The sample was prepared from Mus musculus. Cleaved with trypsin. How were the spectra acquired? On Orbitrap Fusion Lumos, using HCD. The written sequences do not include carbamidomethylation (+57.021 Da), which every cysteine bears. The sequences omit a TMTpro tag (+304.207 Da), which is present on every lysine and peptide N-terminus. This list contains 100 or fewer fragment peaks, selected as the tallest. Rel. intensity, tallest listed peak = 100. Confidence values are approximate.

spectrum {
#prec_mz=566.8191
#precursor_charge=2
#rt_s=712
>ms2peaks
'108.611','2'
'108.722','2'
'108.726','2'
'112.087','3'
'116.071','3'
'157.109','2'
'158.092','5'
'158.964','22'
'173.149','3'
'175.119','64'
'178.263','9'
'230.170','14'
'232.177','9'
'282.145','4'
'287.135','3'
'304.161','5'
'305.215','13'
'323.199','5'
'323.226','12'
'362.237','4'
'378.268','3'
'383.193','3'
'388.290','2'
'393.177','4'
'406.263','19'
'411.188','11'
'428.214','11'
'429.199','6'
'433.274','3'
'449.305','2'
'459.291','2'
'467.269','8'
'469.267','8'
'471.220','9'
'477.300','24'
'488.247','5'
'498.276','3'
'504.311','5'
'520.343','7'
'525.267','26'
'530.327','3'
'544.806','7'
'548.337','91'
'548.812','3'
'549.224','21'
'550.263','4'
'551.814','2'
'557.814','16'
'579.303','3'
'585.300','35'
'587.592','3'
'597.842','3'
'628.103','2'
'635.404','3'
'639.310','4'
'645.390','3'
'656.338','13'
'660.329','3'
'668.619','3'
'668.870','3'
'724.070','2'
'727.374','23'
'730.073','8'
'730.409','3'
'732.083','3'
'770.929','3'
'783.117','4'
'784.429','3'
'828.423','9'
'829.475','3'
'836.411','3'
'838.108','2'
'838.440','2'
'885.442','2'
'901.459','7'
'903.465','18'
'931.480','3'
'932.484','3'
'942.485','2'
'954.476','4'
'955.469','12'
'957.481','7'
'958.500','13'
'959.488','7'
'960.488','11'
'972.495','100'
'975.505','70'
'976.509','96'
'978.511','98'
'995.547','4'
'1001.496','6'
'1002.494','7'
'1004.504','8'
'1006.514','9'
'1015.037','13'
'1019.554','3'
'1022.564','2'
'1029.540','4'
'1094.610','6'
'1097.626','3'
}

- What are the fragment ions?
  175.119 = y1 | 304.161 = y2 | 488.247 = y4 | 585.300 = y5 | 656.338 = y6 | 727.374 = y7 | 406.263 = b1 | 477.300 = b2 | 548.337 = b3 | 645.390 = b4 | 829.475 = b6 | 157.109 = y1-H2O | 158.092 = y1-NH3 | 287.135 = y2-NH3 | 471.220 = y4-NH3 | 639.310 = y6-NH3 | 459.291 = b2-H2O | 530.327 = b3-H2O | 378.268 = a1 | 449.305 = a2 | 520.343 = a3 | 557.814 = p-H2O²⁺ | 282.145 = int PPS | 411.188 = int PPSE | 112.087 = immonium R-NH3 | 305.215 = cleaved tag

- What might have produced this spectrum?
  TAAPPSER [0.99]

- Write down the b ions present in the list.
  b1, b2, b3, b4 and b6.

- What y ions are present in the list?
  y1, y2, y4, y5, y6 and y7.

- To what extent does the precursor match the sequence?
  Referenced to the computed m/z of 566.8177, the error is +2.4 ppm.

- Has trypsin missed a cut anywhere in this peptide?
  There are none.